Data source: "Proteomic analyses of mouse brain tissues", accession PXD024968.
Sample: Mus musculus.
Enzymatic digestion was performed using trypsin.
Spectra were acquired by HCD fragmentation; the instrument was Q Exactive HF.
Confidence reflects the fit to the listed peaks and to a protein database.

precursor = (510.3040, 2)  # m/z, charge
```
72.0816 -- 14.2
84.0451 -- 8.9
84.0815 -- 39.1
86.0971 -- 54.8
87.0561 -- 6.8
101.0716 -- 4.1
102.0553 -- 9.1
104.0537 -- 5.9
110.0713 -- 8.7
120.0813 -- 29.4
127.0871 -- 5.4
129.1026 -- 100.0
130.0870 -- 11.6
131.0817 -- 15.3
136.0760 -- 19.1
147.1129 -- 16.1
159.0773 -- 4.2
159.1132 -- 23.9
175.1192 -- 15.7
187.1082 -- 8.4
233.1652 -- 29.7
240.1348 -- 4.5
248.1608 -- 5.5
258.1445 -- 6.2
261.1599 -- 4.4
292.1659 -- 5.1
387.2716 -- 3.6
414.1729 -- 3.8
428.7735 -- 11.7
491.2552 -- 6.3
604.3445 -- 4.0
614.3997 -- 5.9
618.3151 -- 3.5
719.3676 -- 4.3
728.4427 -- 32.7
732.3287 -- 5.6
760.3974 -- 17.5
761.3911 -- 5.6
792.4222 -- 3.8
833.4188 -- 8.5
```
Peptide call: YKNNILVR, almost certain, 99%
Formula: C46H78N14O12
Cleavages seen: 5 of 7
Assignments: 86.0971 immonium L/I, 84.0815 immonium K-NH3, 728.4427 y6, 136.0760 immonium Y, 175.1192 y1, 72.0816 immonium V, 428.7735 y7++, 87.0561 immonium N, 614.3997 y5, 292.1659 b2, 387.2716 y3